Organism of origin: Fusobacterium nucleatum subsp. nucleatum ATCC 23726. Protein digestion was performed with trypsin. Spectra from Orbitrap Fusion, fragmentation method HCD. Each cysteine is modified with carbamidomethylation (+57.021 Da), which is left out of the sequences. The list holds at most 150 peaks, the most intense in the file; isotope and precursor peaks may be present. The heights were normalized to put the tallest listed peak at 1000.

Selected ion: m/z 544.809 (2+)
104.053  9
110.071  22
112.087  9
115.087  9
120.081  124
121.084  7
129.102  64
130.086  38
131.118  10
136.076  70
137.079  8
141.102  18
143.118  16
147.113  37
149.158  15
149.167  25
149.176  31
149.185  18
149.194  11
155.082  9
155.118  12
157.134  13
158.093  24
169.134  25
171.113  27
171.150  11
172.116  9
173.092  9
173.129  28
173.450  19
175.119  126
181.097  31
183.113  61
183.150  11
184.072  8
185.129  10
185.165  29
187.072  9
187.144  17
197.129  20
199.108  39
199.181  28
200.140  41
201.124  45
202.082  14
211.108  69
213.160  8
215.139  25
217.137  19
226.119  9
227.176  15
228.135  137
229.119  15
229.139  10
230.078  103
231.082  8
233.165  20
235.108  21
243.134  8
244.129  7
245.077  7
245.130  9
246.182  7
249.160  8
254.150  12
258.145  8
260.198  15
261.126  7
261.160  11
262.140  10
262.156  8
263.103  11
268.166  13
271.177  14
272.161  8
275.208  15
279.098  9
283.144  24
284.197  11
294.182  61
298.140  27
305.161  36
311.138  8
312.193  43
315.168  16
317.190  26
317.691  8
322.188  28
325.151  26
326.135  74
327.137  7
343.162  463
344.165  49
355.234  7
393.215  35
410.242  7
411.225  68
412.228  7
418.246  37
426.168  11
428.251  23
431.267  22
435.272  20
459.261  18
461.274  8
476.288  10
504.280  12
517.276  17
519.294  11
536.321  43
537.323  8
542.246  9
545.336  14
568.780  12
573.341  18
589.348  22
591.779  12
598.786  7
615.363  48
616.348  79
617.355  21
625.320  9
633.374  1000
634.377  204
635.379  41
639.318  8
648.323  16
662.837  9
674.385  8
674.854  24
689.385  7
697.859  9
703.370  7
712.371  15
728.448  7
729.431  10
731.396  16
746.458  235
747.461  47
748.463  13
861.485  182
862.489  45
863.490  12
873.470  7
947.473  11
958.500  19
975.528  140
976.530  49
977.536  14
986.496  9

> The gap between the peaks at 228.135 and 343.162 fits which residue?
The distance between the peaks is 115.027, which fits the residue mass of aspartate (D), 115.027.

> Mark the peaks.
175.119 = y1; 322.188 = y2; 435.272 = y3; 536.321 = y4; 633.374 = y5; 317.190 = y5 2+; 746.458 = y6; 861.485 = y7; 975.528 = y8; 228.135 = b2; 343.162 = b3; 158.093 = y1-NH3; 305.161 = y2-NH3; 418.246 = y3-NH3; 519.294 = y4-NH3; 615.363 = y5-H2O; 616.348 = y5-NH3; 728.448 = y6-H2O; 729.431 = y6-NH3; 958.500 = y8-NH3; 211.108 = b2-NH3; 325.151 = b3-H2O; 326.135 = b3-NH3; 200.140 = a2; 315.168 = a3; 171.113 = int. PT-CO; 181.097 = int. PT-H2O; 187.144 = int. TL-CO; 197.129 = int. TL-H2O; 199.108 = int. PT; 201.124 = int. DI-CO; 202.082 = int. ND-CO; 215.139 = int. TL; 229.119 = int. DI; 230.078 = int. ND; 233.165 = int. LF-CO; 261.160 = int. LF; 294.182 = int. IPT-H2O; 312.193 = int. IPT; 459.261 = int. PTLF; 112.087 = R-NH3 immonium; 120.081 = F immonium; 121.084 = F immonium M+1; 172.116 = int. PT-CO M+1; 229.139 = b2 M+1; 231.082 = int. ND M+1; 317.691 = y5 2+ M+1; 327.137 = b3-NH3 M+1; 344.165 = b3 M+1; 537.323 = y4 M+1; 617.355 = y5-NH3 M+1; 634.377 = y5 M+1; 635.379 = y5 M+2; 747.461 = y6 M+1; 748.463 = y6 M+2; 862.489 = y7 M+1; 863.490 = y7 M+2; 976.530 = y8 M+1; 977.536 = y8 M+2

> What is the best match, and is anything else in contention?
* INDIPTLFR, almost certain, 99%